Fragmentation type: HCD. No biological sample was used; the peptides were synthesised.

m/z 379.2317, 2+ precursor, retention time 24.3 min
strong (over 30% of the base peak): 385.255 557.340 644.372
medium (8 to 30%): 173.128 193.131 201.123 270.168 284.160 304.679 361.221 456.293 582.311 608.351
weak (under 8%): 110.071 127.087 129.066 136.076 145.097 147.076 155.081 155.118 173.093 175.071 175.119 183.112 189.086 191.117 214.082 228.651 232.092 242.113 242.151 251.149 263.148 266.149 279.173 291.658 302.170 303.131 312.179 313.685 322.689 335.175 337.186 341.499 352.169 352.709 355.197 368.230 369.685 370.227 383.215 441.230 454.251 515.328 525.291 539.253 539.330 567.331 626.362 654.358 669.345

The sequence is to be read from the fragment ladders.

The 2+ precursor ion, m/z 379.2317, has neutral mass 756.449 Da.

y-ion series, C-terminus onward, starting at 19.018 (water plus a proton):
y1 175.119: +156.101 = R
y3 385.255: +210.136 = possibly L/I + P
y4 456.293: +71.038 = A
y5 557.340: +101.047 = T
y6 644.372: +87.032 = S
From the final y ion to the whole peptide (MH+): 113.08 = L/I

Starting from a proton (1.007), the b series reads from the N-terminus:
b2 201.123: +200.116 = possibly L/I + S, or T + V
b3 302.170: +101.047 = T

That gives LSTA{210.136}R; these steps do not settle the rest. L stands for leucine or isoleucine, which have the same mass.

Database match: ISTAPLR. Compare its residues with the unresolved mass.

The gap of 210.136 is PL, calculated 210.137.
Whole peptide: calculated 756.449 Da, measured 756.449.

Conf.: confident
Explained peaks:
145.10 internal-TA-CO
155.08 internal-TA-H2O
173.09 internal-TA
173.13 a2
175.12 y1
183.11 b2-H2O
189.09 internal-ST
201.12 b2
228.65 y4++
270.17 y5-H2O++
279.17 y5++
284.16 b3-H2O
302.17 b3
313.69 y6-H2O++
322.69 y6++
355.20 b4-H2O
368.23 y3-NH3
370.23 precursor-H2O++
385.26 y3
456.29 y4
539.33 y5-H2O
557.34 y5
626.36 y6-H2O
644.37 y6